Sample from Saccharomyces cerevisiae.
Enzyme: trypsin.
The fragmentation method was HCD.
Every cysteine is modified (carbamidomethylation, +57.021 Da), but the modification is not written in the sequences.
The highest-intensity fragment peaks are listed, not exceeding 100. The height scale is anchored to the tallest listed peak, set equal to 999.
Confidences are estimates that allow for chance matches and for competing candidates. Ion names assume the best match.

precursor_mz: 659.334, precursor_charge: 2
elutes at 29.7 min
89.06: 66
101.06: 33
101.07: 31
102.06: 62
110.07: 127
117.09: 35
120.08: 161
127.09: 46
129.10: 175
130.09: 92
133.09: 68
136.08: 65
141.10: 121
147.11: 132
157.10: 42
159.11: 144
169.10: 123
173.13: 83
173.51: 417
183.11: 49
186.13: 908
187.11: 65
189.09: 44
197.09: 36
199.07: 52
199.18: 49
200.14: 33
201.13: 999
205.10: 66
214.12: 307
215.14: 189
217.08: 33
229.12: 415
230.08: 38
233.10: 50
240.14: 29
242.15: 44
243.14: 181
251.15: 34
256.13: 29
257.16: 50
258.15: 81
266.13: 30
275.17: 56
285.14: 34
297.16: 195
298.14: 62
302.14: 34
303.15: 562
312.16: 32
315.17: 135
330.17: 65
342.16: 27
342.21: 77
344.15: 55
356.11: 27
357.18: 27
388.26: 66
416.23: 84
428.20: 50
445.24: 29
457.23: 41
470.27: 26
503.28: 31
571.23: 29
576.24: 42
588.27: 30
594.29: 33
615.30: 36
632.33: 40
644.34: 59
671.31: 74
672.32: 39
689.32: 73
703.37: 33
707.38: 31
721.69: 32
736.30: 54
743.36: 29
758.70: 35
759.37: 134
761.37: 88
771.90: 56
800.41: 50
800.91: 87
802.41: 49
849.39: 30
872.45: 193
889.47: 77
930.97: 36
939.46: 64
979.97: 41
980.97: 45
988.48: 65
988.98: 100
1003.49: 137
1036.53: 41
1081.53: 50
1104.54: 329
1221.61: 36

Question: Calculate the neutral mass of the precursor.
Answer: Mass (neutral) 1316.653 Da, computed as (m/z − 1.00728) × 2.

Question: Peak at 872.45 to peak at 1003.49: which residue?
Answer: Here the gap is 131.04, a match for methionine (M) with its residue mass of 131.04.

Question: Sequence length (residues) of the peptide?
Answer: It has 11 residues.

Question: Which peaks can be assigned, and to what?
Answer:
- 303.15: y2 +HF
- 416.23: y3 +I
- 644.34: y5 +DL
- 759.37: y6 +D
- 872.45: y7 +I
- 1003.49: y8 +M
- 1104.54: y9 +T
- 214.12: b2 +NV
- 315.17: b3 +T
- 285.14: y2-H2O
- 197.09: b2-NH3
- 297.16: b3-H2O
- 298.14: b3-NH3
- 428.20: b4-H2O
- 186.13: a2
- 342.21: DLI internal
- 344.15: IDD internal
- 457.23: IDDL internal
- 110.07: imm(H)
- 120.08: imm(F)

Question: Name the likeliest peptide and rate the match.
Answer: {"NVTMIDDLIHF": "confident, 99%"}

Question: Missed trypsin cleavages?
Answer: Missed sites: 0.

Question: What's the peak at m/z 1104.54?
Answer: The ion at m/z 1104.54 is y9, corresponding to the last 9 residues (TMIDDLIHF), charge 1+.